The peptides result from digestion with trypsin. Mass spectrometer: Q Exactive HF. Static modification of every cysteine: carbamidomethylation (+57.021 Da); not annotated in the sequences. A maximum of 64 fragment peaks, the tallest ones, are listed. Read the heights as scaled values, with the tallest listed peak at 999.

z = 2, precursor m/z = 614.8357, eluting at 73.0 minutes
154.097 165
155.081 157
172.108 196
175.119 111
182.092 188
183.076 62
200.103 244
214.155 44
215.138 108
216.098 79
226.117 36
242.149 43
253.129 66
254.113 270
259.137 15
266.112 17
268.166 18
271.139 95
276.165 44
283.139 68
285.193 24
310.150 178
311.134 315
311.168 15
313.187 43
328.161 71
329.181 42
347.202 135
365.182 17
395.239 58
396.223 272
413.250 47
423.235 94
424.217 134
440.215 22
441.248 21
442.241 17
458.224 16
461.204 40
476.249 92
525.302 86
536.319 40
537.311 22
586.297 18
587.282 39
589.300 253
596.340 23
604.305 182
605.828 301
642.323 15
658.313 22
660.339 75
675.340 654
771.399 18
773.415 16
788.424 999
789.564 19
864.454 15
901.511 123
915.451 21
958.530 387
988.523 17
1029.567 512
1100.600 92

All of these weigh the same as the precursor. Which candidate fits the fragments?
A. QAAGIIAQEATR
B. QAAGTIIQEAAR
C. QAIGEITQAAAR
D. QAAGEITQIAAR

A, that is, QAAGIIAQEATR. Matched b and y fragment ions: 15 for A, 8 for B, 5 for C and 8 for D.

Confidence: secure, 99%
Peak annotations:
mz,ion
172.108,a2
175.119,y1
182.092,b2-H2O
183.076,b2-NH3
200.103,b2
242.149,AGI internal
253.129,b3-H2O
254.113,b3-NH3
259.137,y2-NH3
271.139,b3
276.165,y2
310.150,b4-H2O
311.134,b4-NH3
313.187,IAQ internal
328.161,b4
347.202,y3
413.250,a5
423.235,b5-H2O
424.217,b5-NH3
441.248,b5
476.249,y4
536.319,b6-H2O
586.297,y5-H2O
587.282,y5-NH3
604.305,y5
605.828,precursor-H2O^2
658.313,y6-NH3
675.340,y6
771.399,y7-NH3
788.424,y7
864.454,b9-H2O
901.511,y8
958.530,y9
1029.567,y10
1100.600,y11